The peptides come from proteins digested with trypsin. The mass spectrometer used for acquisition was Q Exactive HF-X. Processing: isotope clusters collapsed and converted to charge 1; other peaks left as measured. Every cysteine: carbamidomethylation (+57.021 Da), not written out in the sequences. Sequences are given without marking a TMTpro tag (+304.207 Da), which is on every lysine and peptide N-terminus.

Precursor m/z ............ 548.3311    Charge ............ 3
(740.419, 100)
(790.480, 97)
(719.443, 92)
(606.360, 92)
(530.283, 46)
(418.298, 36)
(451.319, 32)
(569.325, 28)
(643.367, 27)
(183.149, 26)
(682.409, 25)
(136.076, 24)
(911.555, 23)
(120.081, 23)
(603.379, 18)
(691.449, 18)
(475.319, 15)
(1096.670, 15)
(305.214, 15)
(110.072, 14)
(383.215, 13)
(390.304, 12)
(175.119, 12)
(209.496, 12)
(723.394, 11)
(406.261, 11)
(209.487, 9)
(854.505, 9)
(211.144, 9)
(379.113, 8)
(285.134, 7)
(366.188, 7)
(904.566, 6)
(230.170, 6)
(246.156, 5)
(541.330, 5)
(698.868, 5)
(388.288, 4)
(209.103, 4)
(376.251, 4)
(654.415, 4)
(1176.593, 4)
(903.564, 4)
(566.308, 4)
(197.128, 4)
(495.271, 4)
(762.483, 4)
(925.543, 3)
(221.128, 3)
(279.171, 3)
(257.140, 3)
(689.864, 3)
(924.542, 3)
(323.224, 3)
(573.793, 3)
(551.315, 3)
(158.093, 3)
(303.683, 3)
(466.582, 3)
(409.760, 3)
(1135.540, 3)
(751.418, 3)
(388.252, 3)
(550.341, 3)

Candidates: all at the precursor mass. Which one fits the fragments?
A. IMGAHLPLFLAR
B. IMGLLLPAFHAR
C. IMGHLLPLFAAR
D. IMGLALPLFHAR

Choice D, IMGLALPLFHAR. Compare the matched b and y ions: 4 for A, 8 for B, 4 for C and 12 for D.

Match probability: 98%
Assigned peaks: 110.072 immonium H; 120.081 immonium F; 158.093 y1-NH3; 175.119 y1; 183.149 LP-CO internal; 209.103 HA internal; 211.144 LP internal; 246.156 y2; 257.140 FH-CO internal; 285.134 FH internal; 305.214 whole tag; 366.188 y3-NH3; 383.215 y3; 390.304 a1; 418.298 b1; 495.271 PLFH internal; 530.283 y4; 566.308 PLFHA internal; 606.360 b3; 643.367 y5; 691.449 a4; 719.443 b4; 723.394 y6-NH3; 740.419 y6; 762.483 a5; 790.480 b5; 903.564 b6; 924.542 y8; 925.543 y8 M+1